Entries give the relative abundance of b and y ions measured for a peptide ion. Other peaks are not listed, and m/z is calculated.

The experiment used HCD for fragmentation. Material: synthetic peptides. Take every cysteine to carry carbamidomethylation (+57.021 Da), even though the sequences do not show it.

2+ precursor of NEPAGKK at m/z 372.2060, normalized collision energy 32
147.113	17	y1+
244.093	15	b2+
250.663	14	y5++
275.208	3	y2+
332.229	18	y3+
403.266	17	y4+
500.319	100	y5+
629.362	3	y6+

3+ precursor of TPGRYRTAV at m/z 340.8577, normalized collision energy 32
118.086	8	y1+
189.123	3	y2+
199.108	1	b2+
366.201	5	b6++
383.222	2	y6++
411.733	52	y7++
412.230	21	b4+
416.725	3	b7++
446.272	2	y4+
452.243	8	b8++
460.259	100	y8++
609.336	9	y5+
731.395	1	b6+

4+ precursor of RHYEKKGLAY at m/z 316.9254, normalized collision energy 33
147.587	39	b2++
182.081	45	y1+
229.119	8	b3++
293.640	9	b4++
294.167	100	b2+
357.688	3	b5++
366.202	3	y3+
450.246	17	b7++
457.231	18	b3+
486.263	3	y8++
506.788	3	b8++
586.273	31	b4+
714.368	14	b5+
842.463	3	b6+

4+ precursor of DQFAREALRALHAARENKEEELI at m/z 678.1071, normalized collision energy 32
132.102	33	y1+
244.093	6	b2+
245.186	22	y2+
391.161	1	b3+
470.253	2	b12+++
493.932	1	b13+++
517.611	1	b14+++
544.286	5	b9++
569.645	2	b15+++
579.804	1	b10++
580.301	7	y9++
612.659	2	b16+++
632.314	1	y5+
636.346	10	b11++
650.673	10	b17+++
651.338	7	y11++
655.029	2	y17+++
693.372	12	b18+++
704.876	6	b12++
736.386	16	b19+++
747.342	4	b6+
779.400	27	b20+++
822.414	100	b21+++
860.109	34	b22+++

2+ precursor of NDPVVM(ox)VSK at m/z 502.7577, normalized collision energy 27
147.113	2	y1+
230.077	31	b2+
234.145	2	y2+
327.130	3	b3+
333.213	2	y3+
388.223	100	y7++
426.198	1	b4+
445.736	5	y8++
480.249	6	y4+
525.267	1	b5+
579.317	20	y5+
678.385	11	y6+
775.438	69	y7+
890.465	2	y8+

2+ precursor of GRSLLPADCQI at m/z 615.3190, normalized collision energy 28
132.102	2	y1+
214.130	1	b2+
260.160	5	y2+
312.695	2	b6++
348.214	2	b7++
405.727	4	b8++
414.246	9	b4+
420.191	4	y3+
485.742	4	b9++
527.330	100	b5+
535.218	1	y4+
549.772	3	b10++
624.383	3	b6+
695.420	14	b7+
703.308	34	y6+
810.447	30	b8+
816.392	2	y7+
970.477	11	b9+
1098.536	6	b10+

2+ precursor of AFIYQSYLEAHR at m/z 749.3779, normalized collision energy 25
175.119	14	y1+
219.113	64	b2+
312.178	14	y2+
332.197	63	b3+
383.215	21	y3+
495.260	16	b4+
502.251	7	y8++
512.258	25	y4+
583.783	62	y9++
623.319	4	b5+
625.342	29	y5+
640.325	61	y10++
710.351	6	b6+
713.859	12	y11++
788.405	32	y6+
873.414	3	b7+
875.437	100	y7+
1003.496	71	y8+
1115.541	4	b9+
1166.559	78	y9+
1186.578	2	b10+
1279.643	15	y10+
1323.637	5	b11+